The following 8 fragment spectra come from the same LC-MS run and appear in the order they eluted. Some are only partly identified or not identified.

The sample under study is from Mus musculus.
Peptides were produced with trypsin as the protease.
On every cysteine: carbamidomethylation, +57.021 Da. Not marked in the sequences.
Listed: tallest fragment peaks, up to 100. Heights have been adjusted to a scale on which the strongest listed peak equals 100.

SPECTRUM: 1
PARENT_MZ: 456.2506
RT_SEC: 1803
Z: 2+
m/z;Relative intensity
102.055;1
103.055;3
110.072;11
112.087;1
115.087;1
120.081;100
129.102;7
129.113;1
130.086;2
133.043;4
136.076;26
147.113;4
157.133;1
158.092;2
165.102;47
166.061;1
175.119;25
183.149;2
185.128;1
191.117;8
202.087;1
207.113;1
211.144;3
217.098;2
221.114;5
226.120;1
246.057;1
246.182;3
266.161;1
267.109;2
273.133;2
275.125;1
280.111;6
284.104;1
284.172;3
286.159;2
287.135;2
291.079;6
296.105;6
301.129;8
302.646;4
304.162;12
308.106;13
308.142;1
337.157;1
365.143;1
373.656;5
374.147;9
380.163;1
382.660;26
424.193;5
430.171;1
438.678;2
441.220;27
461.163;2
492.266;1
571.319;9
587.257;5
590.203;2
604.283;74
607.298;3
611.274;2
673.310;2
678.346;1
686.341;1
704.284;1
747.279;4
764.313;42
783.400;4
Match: KPDPLADR
Confidence: 0.90
Marked peaks: 112.087 [immonium R-NH3] | 129.113 [immonium R] | 158.092 [y1-NH3+] | 175.119 [y1+] | 571.319 [y5+] | 686.341 [y6+] | 783.400 [y7+]

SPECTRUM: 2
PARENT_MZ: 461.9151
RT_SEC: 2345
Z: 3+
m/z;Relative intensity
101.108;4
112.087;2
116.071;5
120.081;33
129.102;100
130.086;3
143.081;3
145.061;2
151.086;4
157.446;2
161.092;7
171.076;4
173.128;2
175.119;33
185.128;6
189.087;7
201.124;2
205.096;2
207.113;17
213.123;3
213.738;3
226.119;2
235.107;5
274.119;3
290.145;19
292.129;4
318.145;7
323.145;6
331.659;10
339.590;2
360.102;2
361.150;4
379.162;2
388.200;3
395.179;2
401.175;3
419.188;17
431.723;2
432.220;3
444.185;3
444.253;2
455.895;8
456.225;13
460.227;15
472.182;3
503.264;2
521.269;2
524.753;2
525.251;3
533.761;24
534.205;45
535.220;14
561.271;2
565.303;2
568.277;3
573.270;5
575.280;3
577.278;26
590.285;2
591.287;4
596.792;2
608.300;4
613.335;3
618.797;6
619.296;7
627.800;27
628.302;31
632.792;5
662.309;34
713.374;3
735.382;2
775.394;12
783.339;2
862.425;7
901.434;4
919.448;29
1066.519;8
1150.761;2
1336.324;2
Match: LENFASLSALYR
Confidence: 0.55
Marked peaks: 112.087 [immonium R-NH3] | 120.081 [immonium F] | 175.119 [y1+] | 575.280 [b5+] | 662.309 [b6+] | 775.394 [b7+] | 862.425 [b8+]
Apparently also in the isolation window: KTSFGSLKDEDR [z=3] - 290.145 [y2+] | 419.188 [y3+] | 521.269 [b5+] | 608.300 [b6+] | 919.448 [y8+]

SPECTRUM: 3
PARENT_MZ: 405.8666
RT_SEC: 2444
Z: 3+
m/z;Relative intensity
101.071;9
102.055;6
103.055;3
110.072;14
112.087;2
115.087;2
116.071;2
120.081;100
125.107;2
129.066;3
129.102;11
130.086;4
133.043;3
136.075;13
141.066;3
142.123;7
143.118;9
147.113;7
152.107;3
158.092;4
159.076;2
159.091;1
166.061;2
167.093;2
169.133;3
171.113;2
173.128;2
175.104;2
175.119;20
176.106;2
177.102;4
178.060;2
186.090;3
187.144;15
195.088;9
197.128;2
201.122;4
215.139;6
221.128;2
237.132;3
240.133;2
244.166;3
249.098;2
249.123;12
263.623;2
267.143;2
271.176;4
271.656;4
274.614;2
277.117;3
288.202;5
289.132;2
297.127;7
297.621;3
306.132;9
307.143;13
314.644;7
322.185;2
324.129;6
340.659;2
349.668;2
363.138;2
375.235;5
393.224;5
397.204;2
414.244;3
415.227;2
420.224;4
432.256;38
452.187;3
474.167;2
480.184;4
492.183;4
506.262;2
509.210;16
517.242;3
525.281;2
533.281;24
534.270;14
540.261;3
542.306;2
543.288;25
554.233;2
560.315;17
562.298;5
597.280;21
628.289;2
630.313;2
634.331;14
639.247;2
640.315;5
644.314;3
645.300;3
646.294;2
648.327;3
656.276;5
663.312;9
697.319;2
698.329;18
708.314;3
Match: GHEQGFQGSLR
Confidence: 0.99
Marked peaks: 101.071 [immonium Q] | 102.055 [immonium E] | 110.072 [immonium H] | 112.087 [immonium R-NH3] | 120.081 [immonium F] | 158.092 [y1-NH3+] | 167.093 [a2+] | 173.128 [internal SL-CO] | 175.119 [y1+] | 195.088 [b2+] | 201.122 [internal SL] | 271.176 [y2-NH3+] | 271.656 [y5-H2O++] | 288.202 [y2+] | 324.129 [b3+] | 375.235 [y3+] | 414.244 [y4-H2O+] | 415.227 [y4-NH3+] | 432.256 [y4+] | 452.187 [b4+] | 492.183 [b5-NH3+] | 509.210 [b5+] | 542.306 [y5-H2O+] | 543.288 [y5-NH3+] | 560.315 [y5+] | 639.247 [b6-NH3+] | 656.276 [b6+]

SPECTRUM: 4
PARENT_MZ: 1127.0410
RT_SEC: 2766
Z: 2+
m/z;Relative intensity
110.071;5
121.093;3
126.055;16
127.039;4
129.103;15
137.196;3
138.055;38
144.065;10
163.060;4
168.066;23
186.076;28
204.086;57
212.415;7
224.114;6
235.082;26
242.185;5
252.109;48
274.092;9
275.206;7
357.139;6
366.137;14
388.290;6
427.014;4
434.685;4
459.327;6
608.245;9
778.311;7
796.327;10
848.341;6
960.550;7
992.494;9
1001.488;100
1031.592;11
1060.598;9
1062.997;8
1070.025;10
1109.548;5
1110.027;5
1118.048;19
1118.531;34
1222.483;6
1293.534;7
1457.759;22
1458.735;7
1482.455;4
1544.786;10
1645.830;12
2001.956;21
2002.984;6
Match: NHPGSDTSPEAEASSGGGGVALKK
Confidence: 0.90
Marked peaks: 110.071 [immonium H] | 129.103 [y1-H2O+] | 224.114 [a2+] | 235.082 [b2-NH3+] | 242.185 [internal LK] | 252.109 [b2+] | 275.206 [y2+] | 357.139 [internal PGSD] | 388.290 [y3+] | 459.327 [y4+] | 608.245 [b6+] | 778.311 [b8-H2O+] | 796.327 [b8+] | 848.341 [b19++] | 960.550 [y11+] | 992.494 [y22-H2O++] | 1001.488 [y22++] | 1031.592 [y12+] | 1070.025 [y23++] | 1118.048 [precursor-H2O++] | 1118.531 [precursor-NH3++] | 1222.483 [b12+] | 1293.534 [b13+] | 1457.759 [y16+] | 1544.786 [y17+] | 1645.830 [y18+] | 2001.956 [y22+]

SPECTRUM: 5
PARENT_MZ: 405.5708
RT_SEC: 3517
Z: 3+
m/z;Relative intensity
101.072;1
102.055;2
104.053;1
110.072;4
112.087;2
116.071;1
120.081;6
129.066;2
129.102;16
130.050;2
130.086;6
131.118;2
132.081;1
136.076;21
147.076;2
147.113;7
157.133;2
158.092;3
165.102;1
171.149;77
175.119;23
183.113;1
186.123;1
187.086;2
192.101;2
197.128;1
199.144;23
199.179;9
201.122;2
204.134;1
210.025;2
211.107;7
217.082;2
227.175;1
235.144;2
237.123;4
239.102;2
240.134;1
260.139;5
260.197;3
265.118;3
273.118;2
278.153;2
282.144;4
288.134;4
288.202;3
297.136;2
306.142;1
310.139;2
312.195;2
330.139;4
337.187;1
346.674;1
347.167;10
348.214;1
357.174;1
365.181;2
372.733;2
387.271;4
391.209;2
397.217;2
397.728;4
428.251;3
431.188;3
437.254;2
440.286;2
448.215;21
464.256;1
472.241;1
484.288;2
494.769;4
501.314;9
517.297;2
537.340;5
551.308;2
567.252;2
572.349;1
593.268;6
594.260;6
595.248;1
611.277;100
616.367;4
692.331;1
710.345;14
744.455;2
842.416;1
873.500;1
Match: LIDEKVQELK
Confidence: 0.90
Marked peaks: 101.072 [immonium Q] | 102.055 [immonium E] | 129.102 [y1-H2O+] | 130.086 [y1-NH3+] | 147.113 [y1+] | 199.179 [a2+] | 227.175 [b2+] | 260.197 [y2+] | 372.733 [y6++] | 428.251 [y7-H2O++] | 437.254 [y7++] | 494.769 [y8++] | 517.297 [y4+] | 551.308 [y9++] | 616.367 [y5+] | 744.455 [y6+] | 873.500 [y7+]

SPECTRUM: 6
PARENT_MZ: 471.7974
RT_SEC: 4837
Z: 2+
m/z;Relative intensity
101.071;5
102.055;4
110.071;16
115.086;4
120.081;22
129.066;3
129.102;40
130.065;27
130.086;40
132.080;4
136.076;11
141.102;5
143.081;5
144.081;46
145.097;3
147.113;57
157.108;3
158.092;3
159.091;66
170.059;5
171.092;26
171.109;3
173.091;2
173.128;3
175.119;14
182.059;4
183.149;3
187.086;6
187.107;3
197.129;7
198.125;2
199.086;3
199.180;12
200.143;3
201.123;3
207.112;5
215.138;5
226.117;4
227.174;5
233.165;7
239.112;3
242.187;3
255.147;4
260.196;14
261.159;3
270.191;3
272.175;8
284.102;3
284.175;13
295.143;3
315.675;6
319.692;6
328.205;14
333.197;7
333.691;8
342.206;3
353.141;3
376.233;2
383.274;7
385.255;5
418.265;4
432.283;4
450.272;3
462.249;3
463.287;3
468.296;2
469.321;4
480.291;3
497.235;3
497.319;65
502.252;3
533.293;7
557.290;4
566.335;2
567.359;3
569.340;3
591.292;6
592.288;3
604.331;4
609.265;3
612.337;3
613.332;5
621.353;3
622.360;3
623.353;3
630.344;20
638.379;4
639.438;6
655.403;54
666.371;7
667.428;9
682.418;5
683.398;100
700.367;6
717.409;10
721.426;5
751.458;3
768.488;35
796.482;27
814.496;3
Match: RLLNWIK
Confidence: 0.50
Also possible: RILNWLK, probability 0.50
Marked peaks (top candidate): 129.102 [y1-H2O+] | 130.086 [y1-NH3+] | 147.113 [y1+] | 159.091 [immonium W] | 242.187 [y2-H2O+] | 260.196 [y2+] | 270.191 [b2+] | 333.197 [b5-H2O++] | 333.691 [b5-NH3++] | 342.206 [b5++] | 383.274 [b3+] | 463.287 [precursor-NH3++] | 469.321 [a4+] | 480.291 [b4-NH3+] | 497.319 [b4+] | 655.403 [a5+] | 666.371 [b5-NH3+] | 683.398 [b5+] | 768.488 [a6+] | 796.482 [b6+]

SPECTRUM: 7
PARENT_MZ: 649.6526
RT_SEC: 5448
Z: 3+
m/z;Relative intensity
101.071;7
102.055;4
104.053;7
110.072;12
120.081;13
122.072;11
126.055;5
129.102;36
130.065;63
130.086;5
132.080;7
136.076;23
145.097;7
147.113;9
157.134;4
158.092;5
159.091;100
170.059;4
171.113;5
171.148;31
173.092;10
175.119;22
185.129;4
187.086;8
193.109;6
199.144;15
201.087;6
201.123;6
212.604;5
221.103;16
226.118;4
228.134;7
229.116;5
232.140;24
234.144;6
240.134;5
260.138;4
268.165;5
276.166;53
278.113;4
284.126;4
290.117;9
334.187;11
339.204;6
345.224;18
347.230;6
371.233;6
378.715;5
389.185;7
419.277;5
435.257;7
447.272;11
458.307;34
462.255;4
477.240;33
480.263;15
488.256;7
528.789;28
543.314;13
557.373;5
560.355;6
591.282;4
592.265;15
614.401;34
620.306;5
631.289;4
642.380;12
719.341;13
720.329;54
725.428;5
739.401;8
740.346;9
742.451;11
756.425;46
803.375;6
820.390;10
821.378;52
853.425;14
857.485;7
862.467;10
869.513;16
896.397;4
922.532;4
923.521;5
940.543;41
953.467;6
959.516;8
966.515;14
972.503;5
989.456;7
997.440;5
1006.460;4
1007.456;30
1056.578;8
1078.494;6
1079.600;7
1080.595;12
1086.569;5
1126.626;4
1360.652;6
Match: VVSAMVNCNDDQGVLLGR
Confidence: 0.99
Marked peaks: 101.071 [immonium Q] | 104.053 [immonium M] | 158.092 [y1-NH3+] | 171.148 [a2+] | 175.119 [y1+] | 199.144 [b2+] | 232.140 [y2+] | 268.165 [b3-H2O+] | 339.204 [b4-H2O+] | 345.224 [y3+] | 458.307 [y4+] | 488.256 [b5+] | 557.373 [y5+] | 614.401 [y6+] | 725.428 [y7-NH3+] | 742.451 [y7+] | 857.485 [y8+] | 972.503 [y9+] | 1086.569 [y10+] | 1360.652 [y12+]

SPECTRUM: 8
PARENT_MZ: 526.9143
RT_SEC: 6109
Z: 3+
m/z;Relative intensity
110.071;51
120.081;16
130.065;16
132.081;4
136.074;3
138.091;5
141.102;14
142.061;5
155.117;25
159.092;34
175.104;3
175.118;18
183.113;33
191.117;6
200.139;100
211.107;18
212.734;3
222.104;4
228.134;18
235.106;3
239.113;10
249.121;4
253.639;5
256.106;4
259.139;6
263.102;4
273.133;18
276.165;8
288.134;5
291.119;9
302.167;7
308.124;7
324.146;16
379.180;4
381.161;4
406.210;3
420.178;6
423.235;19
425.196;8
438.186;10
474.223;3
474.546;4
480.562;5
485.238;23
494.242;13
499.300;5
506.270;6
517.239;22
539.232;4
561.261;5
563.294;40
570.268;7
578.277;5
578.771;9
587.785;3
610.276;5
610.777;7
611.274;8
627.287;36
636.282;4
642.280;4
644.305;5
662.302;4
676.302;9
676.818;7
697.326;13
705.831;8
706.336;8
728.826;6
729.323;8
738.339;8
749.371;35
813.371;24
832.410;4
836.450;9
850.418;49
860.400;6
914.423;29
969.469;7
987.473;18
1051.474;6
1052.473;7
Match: NLNWHTWGM[Oxidation]FTR
Confidence: 0.99
Marked peaks: 110.071 [immonium H] | 120.081 [immonium F] | 159.092 [immonium W] | 175.118 [y1+] | 200.139 [a2+] | 211.107 [b2-NH3+] | 228.134 [b2+] | 239.113 [internal HT] | 249.121 [internal FT] | 259.139 [y2-NH3+] | 276.165 [y2+] | 288.134 [internal TW] | 324.146 [internal WH] | 406.210 [y3-NH3+] | 423.235 [y3+] | 438.186 [internal NWH] | 506.270 [y4-CH4SO+] | 517.239 [y8-H2O++] | 539.232 [internal NWHT] | 563.294 [y5-CH4SO+] | 570.268 [y4+] | 611.274 [internal WHTW] | 627.287 [y5+] | 644.305 [y10-CH4SO++] | 676.302 [y10++] | 749.371 [y6-CH4SO+] | 813.371 [y6+] | 850.418 [y7-CH4SO+] | 914.423 [y7+] | 987.473 [y8-CH4SO+] | 1051.474 [y8+] | 1052.473 [y8+ iso1]